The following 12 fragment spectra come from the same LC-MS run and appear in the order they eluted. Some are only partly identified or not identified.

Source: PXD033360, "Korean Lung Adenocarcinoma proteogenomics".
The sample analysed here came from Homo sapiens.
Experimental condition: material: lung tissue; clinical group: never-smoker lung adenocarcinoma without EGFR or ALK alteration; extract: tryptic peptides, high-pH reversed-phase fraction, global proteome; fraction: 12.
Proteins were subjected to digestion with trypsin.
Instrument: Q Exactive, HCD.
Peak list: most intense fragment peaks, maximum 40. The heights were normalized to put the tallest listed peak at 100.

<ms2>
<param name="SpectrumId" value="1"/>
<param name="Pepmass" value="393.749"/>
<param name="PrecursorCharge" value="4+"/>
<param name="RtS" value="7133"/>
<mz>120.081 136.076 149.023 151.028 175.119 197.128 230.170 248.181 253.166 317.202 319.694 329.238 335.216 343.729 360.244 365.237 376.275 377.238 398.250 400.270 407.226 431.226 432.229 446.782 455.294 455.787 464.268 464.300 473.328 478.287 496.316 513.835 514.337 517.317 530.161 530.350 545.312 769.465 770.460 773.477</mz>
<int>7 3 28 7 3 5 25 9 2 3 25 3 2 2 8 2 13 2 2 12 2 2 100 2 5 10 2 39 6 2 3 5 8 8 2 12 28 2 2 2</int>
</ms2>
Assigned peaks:
230.170  tag ion
317.202  b1
335.216  y4-17^2+
343.729  y4^2+
376.275  y1
398.250  int QLR
400.270  y5^2+
432.229  b2
455.787  y6-17^2+
464.300  y6^2+
473.328  y2
513.835  y7^2+
514.337  y7^2+ isotope
517.317  a3
530.350  y3
545.312  b3
Likeliest peptide: (tmt)-SDIVQLRGPK(tmt) isolated at M+1 (firm)

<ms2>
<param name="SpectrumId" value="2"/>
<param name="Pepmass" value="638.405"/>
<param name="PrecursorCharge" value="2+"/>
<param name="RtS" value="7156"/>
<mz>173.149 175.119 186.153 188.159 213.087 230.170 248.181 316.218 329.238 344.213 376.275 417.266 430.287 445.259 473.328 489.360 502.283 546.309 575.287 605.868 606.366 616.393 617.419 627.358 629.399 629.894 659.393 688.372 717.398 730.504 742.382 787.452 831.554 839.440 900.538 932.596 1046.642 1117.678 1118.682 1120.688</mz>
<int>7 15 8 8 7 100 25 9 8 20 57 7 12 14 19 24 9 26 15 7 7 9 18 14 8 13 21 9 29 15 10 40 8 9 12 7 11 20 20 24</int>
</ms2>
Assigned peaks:
230.170  tag ion
316.218  a1
344.213  b1
376.275  y1
417.266  a2
445.259  b2
489.360  y2
546.309  b3
617.419  y3
629.399  prec-18^2+
629.894  prec-17^2+
659.393  b4
730.504  y4
787.452  b5
831.554  y5
900.538  b6
932.596  y6
Likeliest peptide: (tmt)-NTTLQIK(tmt) (firm)

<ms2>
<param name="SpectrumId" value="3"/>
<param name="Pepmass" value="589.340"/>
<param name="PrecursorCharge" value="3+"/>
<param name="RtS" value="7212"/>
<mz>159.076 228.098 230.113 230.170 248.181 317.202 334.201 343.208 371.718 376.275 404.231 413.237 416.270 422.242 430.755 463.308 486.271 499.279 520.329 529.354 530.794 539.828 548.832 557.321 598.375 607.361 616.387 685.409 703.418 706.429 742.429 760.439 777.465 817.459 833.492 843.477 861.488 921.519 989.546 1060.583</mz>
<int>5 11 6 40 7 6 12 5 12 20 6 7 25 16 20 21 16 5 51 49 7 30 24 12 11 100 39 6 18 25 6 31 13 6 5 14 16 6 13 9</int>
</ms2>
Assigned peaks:
159.076  int GT
230.113  int TQ
230.170  tag ion
317.202  b1
376.275  y1
416.270  b2
463.308  y2
520.329  y3
529.354  b3
598.375  b4-18
607.361  y4
616.387  b4
685.409  b5-18
703.418  b5
706.429  y5
742.429  b6-18
760.439  b6
777.465  y6
833.492  a7
843.477  b7-18
861.488  b7
989.546  b8
1060.583  b9
Likeliest peptide: (tmt)-SVLSSGTQAVSGSK(tmt) (firm)

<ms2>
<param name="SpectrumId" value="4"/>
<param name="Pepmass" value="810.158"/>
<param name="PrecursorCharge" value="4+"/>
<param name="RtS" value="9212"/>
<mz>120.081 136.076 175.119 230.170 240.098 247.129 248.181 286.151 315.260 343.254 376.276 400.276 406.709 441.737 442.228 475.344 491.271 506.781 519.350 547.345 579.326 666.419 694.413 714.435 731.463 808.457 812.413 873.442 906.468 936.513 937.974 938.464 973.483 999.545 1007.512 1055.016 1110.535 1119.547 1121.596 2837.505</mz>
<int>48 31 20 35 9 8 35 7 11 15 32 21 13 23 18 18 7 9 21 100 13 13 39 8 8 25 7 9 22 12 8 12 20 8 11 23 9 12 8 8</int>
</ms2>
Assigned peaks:
120.081  immonium F
136.076  immonium Y
175.119  y1
230.170  tag ion
286.151  y2-17
315.260  a1
343.254  b1
400.276  b2
442.228  int AEQL
519.350  a3
547.345  b3
579.326  y4
666.419  a4
694.413  b4
808.457  b5
906.468  y7
936.513  b6
1007.512  y8
Likeliest peptide: (tmt)-IGFFNQQYAEQLRM(ox)EETPTEYLQR isolated at M+1 (good)

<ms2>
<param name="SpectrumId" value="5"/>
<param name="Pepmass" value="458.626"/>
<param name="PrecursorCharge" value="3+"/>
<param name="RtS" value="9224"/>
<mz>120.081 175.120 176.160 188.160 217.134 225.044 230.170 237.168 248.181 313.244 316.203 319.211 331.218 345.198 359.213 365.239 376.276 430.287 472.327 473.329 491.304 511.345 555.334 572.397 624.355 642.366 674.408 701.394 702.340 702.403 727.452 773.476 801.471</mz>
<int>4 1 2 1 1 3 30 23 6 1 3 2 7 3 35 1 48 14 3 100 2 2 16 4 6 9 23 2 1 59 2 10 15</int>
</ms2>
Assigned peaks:
120.081  immonium F
230.170  tag ion
237.168  y2^2+
331.218  a1
359.213  b1
376.276  y1
430.287  a2
473.329  y2
555.334  b3
572.397  y3
674.408  a4
702.403  b4
773.476  a5
801.471  b5
Likeliest peptide: (tmt)-EVPFVVPK(tmt) isolated at M+1 (firm)

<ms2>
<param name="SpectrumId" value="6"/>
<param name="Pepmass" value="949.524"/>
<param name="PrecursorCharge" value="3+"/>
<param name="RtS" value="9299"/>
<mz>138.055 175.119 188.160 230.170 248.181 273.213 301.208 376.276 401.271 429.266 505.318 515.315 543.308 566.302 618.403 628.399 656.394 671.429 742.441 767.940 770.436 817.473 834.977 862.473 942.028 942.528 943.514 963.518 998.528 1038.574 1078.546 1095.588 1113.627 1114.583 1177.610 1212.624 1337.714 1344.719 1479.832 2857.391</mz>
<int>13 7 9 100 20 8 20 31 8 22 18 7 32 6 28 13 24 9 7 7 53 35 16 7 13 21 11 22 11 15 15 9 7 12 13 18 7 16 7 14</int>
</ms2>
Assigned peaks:
230.170  tag ion
273.213  a1
301.208  b1
376.276  y1
401.271  a2
429.266  b2
505.318  y2
515.315  a3
543.308  b3
618.403  y3
628.399  a4
656.394  b4
671.429  int VDVK(tmt)
742.441  a5
767.940  y9^2+
770.436  b5
817.473  y10^2+
834.977  b11^2+
862.473  y5
942.028  b13^2+
942.528  b13^2+ isotope
943.514  prec-17^3+
963.518  y6
998.528  b7
1038.574  y14^2+
1078.546  y7
1095.588  y15^2+
1114.583  b16^2+
1177.610  y8
1212.624  b9
Likeliest peptide: (tmt)-AQNLNPMVDVK(tmt)VDTEDIEK(tmt) isolated at M+1 (firm)

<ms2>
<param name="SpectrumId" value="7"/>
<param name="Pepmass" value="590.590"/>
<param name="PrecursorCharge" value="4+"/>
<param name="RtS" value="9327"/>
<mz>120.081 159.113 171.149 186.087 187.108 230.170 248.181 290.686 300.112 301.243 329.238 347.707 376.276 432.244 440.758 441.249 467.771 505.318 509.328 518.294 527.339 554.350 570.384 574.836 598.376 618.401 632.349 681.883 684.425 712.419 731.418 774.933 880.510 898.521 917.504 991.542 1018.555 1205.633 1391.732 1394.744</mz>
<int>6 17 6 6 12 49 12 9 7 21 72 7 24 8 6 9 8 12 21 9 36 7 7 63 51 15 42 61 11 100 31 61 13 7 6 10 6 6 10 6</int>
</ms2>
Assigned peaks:
159.113  int VS-28
186.087  int AN
187.108  int VS
230.170  tag ion
301.243  a1
329.238  b1
376.276  y1
467.771  y5^2+
505.318  y2
509.328  b3-18
518.294  y6^2+
527.339  b3
570.384  a4
574.836  y7^2+
598.376  b4
618.401  y3
632.349  y8^2+
681.883  y9^2+
684.425  a5
712.419  b5
731.418  y10^2+
774.933  y11^2+
880.510  b7-18
898.521  b7
917.504  y5-17
1018.555  y6-17
Likeliest peptide: (tmt)-VPTANVSVVDLTC(cam)RLEK(tmt) (firm)

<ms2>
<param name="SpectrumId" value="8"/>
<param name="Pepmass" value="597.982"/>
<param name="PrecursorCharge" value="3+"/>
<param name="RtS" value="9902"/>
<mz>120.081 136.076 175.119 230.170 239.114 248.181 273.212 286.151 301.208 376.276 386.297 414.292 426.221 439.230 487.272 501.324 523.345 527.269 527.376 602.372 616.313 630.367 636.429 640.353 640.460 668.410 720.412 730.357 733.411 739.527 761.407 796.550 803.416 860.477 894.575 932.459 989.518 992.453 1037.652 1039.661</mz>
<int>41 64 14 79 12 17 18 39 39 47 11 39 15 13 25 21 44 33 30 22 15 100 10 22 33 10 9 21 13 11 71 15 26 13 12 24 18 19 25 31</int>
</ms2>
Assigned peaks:
120.081  immonium F
136.076  immonium Y
230.170  tag ion
273.212  a1
301.208  b1
376.276  y1
487.272  b3
523.345  y2
616.313  b4
636.429  y3
730.357  b5
992.453  b7
Likeliest peptide: (tmt)-AADENFDYLFK(tmt) isolated at M+1 (firm)

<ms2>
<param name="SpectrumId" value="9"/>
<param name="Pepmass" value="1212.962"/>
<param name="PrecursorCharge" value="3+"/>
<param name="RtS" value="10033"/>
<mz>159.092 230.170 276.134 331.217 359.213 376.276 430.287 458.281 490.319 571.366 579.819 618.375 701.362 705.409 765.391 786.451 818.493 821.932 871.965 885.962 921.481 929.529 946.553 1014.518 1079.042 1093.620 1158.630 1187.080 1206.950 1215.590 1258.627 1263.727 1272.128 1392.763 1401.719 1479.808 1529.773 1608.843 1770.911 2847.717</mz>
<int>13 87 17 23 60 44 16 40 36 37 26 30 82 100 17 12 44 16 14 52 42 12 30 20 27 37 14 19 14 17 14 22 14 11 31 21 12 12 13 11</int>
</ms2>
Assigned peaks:
159.092  immonium W
230.170  tag ion
276.134  int FQ
331.217  a1
359.213  b1
376.276  y1
430.287  a2
458.281  b2
490.319  y2
571.366  b3
579.819  b9^2+
618.375  y3
701.362  b11^2+
705.409  y4
765.391  b12^2+
786.451  b6
818.493  y5
821.932  b13^2+
885.962  b14^2+
921.481  b15^2+
929.529  y6-17
946.553  y6
1014.518  b16^2+
1079.042  b17^2+
1093.620  y7
1158.630  b9
1187.080  b19^2+
1206.950  prec-17^3+
1215.590  b20^2+
1263.727  y9
1272.128  b21^2+
1392.763  y10
1401.719  b11
1479.808  y11
1529.773  b12
1608.843  y12
1770.911  b14
Likeliest peptide: (tmt)-EVLGSATRDQDQLQAWESEGLFQISQNK(tmt) isolated at M+1 (firm)

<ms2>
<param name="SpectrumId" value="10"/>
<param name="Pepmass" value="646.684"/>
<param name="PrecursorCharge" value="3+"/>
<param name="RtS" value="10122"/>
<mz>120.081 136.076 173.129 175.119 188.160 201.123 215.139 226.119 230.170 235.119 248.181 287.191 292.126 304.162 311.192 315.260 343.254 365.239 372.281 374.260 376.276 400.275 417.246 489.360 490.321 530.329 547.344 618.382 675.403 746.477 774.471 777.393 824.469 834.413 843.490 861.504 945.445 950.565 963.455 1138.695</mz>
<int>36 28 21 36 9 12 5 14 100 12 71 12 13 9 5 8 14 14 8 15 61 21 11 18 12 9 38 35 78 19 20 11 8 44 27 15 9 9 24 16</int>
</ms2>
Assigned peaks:
120.081  immonium F
173.129  int SL-28
175.119  y1
201.123  int SL
230.170  tag ion
287.191  b1
304.162  y2
372.281  a2
400.275  b2
417.246  y3
530.329  y4
547.344  b3
618.382  b4
675.403  b5
746.477  a6
774.471  b6
777.393  y6
834.413  y7
843.490  b7-18
861.504  b7
945.445  y8-18
963.455  y8
Likeliest peptide: (tmt)-GLFAGVSLEGSC(cam)LIER isolated at M+1 (firm)

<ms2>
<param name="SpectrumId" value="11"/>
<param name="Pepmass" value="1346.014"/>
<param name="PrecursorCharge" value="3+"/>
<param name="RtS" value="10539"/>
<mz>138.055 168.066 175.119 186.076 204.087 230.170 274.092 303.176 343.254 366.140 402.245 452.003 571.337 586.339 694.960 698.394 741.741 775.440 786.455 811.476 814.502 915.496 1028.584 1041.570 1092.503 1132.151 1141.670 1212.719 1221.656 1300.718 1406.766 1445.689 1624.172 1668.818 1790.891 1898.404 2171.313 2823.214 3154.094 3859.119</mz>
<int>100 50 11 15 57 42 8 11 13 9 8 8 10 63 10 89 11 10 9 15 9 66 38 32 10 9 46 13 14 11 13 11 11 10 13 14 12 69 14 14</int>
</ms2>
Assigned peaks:
175.119  y1
230.170  tag ion
303.176  y3
343.254  b1
402.245  y4
586.339  b3
698.394  y7
786.455  b5
811.476  y8
915.496  b6
1028.584  b7
1041.570  y10
1141.670  b8
Likeliest peptide: (tmt)-LQDISELLATGAGLSESEAEPDGDHNITELPQAVAGR isolated at M+3 (fair); (tmt)-LQDISELLATGAGLSESEAEPDGDHN(deam)ITELPQAVAGR isolated at M+2 (speculative)

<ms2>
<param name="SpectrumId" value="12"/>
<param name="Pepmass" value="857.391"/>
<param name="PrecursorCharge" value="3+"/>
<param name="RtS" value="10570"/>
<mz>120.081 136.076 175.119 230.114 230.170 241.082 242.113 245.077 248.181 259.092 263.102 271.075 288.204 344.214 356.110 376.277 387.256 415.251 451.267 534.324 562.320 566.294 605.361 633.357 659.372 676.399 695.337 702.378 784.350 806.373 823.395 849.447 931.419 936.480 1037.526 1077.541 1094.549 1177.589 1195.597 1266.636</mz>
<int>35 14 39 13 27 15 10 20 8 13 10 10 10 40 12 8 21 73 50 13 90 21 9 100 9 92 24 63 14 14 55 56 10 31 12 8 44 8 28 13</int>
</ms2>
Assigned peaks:
120.081  immonium F
136.076  immonium Y
175.119  y1
230.114  int ATG
230.170  tag ion
241.082  int EE-18
245.077  int DE
259.092  int EE
263.102  int FD
288.204  y2
344.214  b1
387.256  a2
415.251  b2
451.267  y3
534.324  a3
562.320  b3
566.294  y4
605.361  a4
633.357  b4
695.337  y5
784.350  b5
806.373  y6-17
823.395  y6
931.419  b6
936.480  y7
1037.526  y8
1094.549  y9
1177.589  y10-18
1195.597  y10
1266.636  y11
Likeliest peptide: (tmt)-NAFAC(triox)FDEEATGTIQEDYLR (good)